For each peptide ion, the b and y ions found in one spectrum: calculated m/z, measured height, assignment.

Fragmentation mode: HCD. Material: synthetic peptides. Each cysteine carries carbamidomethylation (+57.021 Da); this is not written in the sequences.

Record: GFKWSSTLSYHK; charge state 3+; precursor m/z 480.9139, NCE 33
147.113[10%] [y1]
205.097[7%] [b2]
267.637[8%] [y4++]
284.172[54%] [y2]
303.655[1%] [b5++]
324.179[10%] [y5++]
333.192[5%] [b3]
347.171[1%] [b6++]
374.703[6%] [y6++]
418.219[2%] [y7++]
447.235[22%] [y3]
461.735[1%] [y8++]
519.271[14%] [b4]
534.267[100%] [y4]
554.775[4%] [y9++]
606.303[13%] [b5]
618.822[8%] [y10++]
647.351[43%] [y5]
693.336[9%] [b6]
748.399[15%] [y6]
794.383[12%] [b7]
835.431[7%] [y7]
922.463[9%] [y8]
1108.542[4%] [y9]

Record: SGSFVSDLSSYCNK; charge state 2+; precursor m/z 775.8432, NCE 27
145.061[3%] [b2]
147.113[2%] [y1]
232.093[13%] [b3]
261.156[6%] [y2]
379.161[19%] [b4]
421.186[14%] [y3]
478.230[16%] [b5]
565.262[3%] [b6]
584.250[9%] [y4]
660.300[2%] [y11++]
671.282[16%] [y5]
680.289[4%] [b7]
758.314[33%] [y6]
793.373[3%] [b8]
871.398[16%] [y7]
880.405[1%] [b9]
986.425[20%] [y8]
1073.457[100%] [y9]
1172.525[30%] [y10]
1319.594[5%] [y11]

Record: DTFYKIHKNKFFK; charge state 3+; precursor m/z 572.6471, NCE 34
147.113[90%] [y1]
217.082[100%] [b2]
221.128[77%] [y3++]
294.181[74%] [y2]
364.150[13%] [b3]
406.245[15%] [y6++]
441.250[28%] [y3]
474.774[36%] [y7++]
517.277[5%] [b8++]
527.214[3%] [b4]
531.316[23%] [y8++]
569.345[10%] [y4]
595.364[44%] [y9++]
638.346[5%] [b10++]
676.896[79%] [y10++]
683.388[28%] [y5]
711.880[3%] [b11++]
750.430[74%] [y11++]
768.393[8%] [b6]
785.414[5%] [b12++]
800.954[3%] [y12++]
811.482[26%] [y6]
948.541[28%] [y7]
1061.625[13%] [y8]

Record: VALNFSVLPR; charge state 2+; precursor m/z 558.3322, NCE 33
171.113[100%] [b2]
175.119[9%] [y1]
272.172[45%] [y2]
284.197[17%] [b3]
359.716[3%] [y6++]
385.256[31%] [y3]
398.240[7%] [b4]
416.737[2%] [y7++]
473.279[2%] [y8++]
484.324[27%] [y4]
545.308[3%] [b5]
571.356[67%] [y5]
718.425[47%] [y6]
832.468[58%] [y7]
945.552[28%] [y8]
1016.589[12%] [y9]

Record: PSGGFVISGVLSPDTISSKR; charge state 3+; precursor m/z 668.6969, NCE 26
175.119[3%] [y1]
185.092[15%] [b2]
242.114[2%] [b3]
299.135[4%] [b4]
346.208[9%] [y6++]
390.246[3%] [y3]
403.722[1%] [y7++]
446.203[15%] [b5]
452.248[78%] [y8++]
477.278[17%] [y4]
495.764[45%] [y9++]
545.272[27%] [b6]
552.306[19%] [y10++]
590.362[9%] [y5]
601.841[2%] [y11++]
630.351[10%] [y12++]
658.356[23%] [b7]
673.867[24%] [y13++]
691.410[12%] [y6]
730.409[23%] [y14++]
745.388[7%] [b8]
779.944[17%] [y15++]
802.409[29%] [b9]
806.437[11%] [y7]
853.478[7%] [y16++]
881.989[5%] [y17++]
901.478[56%] [b10]
903.489[100%] [y8]
910.499[39%] [y18++]
954.015[35%] [y19++]
990.521[56%] [y9]
1014.562[21%] [b11]
1101.594[14%] [b12]
1103.605[27%] [y10]
1259.695[4%] [y12]
1313.674[2%] [b14]
1346.727[5%] [y13]

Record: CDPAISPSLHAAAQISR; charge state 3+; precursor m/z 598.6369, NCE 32
175.119[8%] [y1]
262.151[5%] [y2]
276.065[58%] [b2]
373.118[11%] [b3]
375.235[2%] [y3]
427.236[26%] [y8++]
444.155[11%] [b4]
483.778[9%] [y9++]
503.294[6%] [y4]
527.294[7%] [y10++]
557.239[2%] [b5]
574.331[18%] [y5]
575.820[94%] [y11++]
619.336[100%] [y12++]
645.368[37%] [y6]
675.878[44%] [y13++]
711.397[39%] [y14++]
716.405[57%] [y7]
759.923[88%] [y15++]
853.464[49%] [y8]
966.548[6%] [y9]
1053.580[10%] [y10]
1150.633[46%] [y11]
1237.665[18%] [y12]

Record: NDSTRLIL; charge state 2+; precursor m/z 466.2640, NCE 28
132.102[87%] [y1]
230.077[36%] [b2]
245.186[12%] [y2]
287.633[11%] [b5++]
344.175[15%] [b6++]
351.729[8%] [y6++]
514.371[6%] [y4]
574.258[24%] [b5]
615.419[22%] [y5]
687.342[53%] [b6]
702.451[100%] [y6]
800.426[19%] [b7]
817.478[32%] [y7]